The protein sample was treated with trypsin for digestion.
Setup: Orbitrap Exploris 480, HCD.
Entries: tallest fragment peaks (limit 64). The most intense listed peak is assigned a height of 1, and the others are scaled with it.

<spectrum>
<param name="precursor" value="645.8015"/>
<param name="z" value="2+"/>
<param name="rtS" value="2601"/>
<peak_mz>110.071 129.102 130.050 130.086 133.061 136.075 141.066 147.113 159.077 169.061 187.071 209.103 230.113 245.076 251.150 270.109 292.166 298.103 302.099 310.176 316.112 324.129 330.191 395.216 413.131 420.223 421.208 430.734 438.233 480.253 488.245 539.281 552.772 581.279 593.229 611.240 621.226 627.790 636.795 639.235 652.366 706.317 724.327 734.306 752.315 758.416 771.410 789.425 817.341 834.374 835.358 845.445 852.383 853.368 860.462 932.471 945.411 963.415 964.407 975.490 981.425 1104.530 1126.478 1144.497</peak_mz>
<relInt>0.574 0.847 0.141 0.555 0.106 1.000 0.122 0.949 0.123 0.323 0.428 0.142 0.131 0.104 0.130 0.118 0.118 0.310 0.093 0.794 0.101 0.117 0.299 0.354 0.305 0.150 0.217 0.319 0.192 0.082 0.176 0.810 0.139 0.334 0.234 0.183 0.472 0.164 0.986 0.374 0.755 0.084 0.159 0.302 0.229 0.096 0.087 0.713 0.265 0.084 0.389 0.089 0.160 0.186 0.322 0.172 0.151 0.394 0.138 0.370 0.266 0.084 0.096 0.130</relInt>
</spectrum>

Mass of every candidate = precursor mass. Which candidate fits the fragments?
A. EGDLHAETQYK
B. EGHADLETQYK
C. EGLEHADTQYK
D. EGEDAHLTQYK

D, i.e. EGEDAHLTQYK.

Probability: 99%
Annotation:
110.071 imm H
129.102 y1-H2O
130.086 y1-NH3
136.075 imm Y
147.113 y1
159.077 a2
169.061 b2-H2O
187.071 b2
209.103 internal AH
230.113 internal TQ
245.076 internal ED
251.150 internal HL
292.166 y2-H2O
298.103 b3-H2O
302.099 internal GED
310.176 y2
316.112 b3
324.129 internal DAH
395.216 y6 2+
413.131 b4-H2O
420.223 y3-H2O
421.208 y3-NH3
430.734 y7 2+
438.233 y3
480.253 internal HLTQ
488.245 y8 2+
539.281 y4
552.772 y9 2+
581.279 y10 2+
611.240 a6
621.226 b6-H2O
636.795 parent-H2O 2+
639.235 b6
652.366 y5
724.327 a7
734.306 b7-H2O
752.315 b7
771.410 y6-H2O
789.425 y6
835.358 b8-H2O
853.368 b8
860.462 y7
963.415 b9-H2O
964.407 b9-NH3
975.490 y8
981.425 b9
1104.530 y9
1126.478 b10-H2O
1144.497 b10